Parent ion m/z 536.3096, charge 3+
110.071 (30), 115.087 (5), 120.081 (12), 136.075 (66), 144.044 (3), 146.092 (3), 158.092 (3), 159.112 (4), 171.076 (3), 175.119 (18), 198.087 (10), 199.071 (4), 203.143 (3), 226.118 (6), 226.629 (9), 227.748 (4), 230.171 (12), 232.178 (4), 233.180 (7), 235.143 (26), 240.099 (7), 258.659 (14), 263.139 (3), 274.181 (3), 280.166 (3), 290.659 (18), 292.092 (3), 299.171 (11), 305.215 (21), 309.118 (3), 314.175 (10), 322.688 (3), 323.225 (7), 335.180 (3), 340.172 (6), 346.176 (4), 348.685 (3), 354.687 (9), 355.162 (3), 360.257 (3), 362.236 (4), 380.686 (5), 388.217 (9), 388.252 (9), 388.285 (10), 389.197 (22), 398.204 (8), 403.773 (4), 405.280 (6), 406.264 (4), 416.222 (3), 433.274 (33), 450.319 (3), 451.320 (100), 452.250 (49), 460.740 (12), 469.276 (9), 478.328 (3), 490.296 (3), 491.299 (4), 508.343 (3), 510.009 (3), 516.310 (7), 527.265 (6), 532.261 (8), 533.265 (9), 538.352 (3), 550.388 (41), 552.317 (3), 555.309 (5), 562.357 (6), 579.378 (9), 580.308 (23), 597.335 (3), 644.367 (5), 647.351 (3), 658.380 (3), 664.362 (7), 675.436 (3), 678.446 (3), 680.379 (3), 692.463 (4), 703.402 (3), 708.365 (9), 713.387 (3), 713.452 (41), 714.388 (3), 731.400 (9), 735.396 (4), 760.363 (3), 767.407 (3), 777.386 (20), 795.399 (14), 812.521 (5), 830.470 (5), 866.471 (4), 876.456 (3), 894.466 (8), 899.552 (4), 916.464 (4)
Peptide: [+304.2071]-M[+15.9949]QQSVYVK[+304.2071] - 0.99
Modifications: a TMTpro tag on the N-terminus, oxidation on M1 and a TMTpro tag on K8
Calculated mass: 1605.9046 Da
Explained intensity: 48%
Bond coverage: 7 of 7
Source protein: Kinectin (KTN1, Q86UP2)
Location: 671-678
Organism: Homo sapiens
Neutral mass: 1605.907 Da
Assignments:
mz,ion
136.08,Y immonium
235.14,VY-CO internal
263.14,VY internal
305.22,intact tag
451.32,y1
452.25,b1
516.31,b2-CH4SO
550.39,y2
552.32,a2
580.31,b2
644.37,b3-CH4SO
708.37,b3
713.45,y3
731.40,b4-CH4SO
767.41,a4
777.39,b4-H2O
795.40,b4
812.52,y4
830.47,b5-CH4SO
866.47,a5
876.46,b5-H2O
894.47,b5
899.55,y5

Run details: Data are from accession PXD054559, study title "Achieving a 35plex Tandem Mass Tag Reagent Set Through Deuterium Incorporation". The sample under study is from Homo sapiens. Conditions of this sample: material: cells. Digestion: trypsin. Ions fragmented via HCD.